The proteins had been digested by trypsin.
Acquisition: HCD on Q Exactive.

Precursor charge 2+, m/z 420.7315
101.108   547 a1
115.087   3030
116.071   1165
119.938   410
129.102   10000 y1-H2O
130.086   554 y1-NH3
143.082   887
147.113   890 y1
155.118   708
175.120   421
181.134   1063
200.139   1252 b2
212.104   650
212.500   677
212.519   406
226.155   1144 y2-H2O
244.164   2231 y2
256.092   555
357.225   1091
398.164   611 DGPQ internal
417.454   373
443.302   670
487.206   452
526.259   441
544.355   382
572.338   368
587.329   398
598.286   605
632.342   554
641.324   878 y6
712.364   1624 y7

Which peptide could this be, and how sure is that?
{"KADGPQPK": 0.95}

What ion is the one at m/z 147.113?
The peak at m/z 147.113 is assigned to y1, which represents the last residue (K), charge 1+.

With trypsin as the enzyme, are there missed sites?
Count: 1. Location: after K1.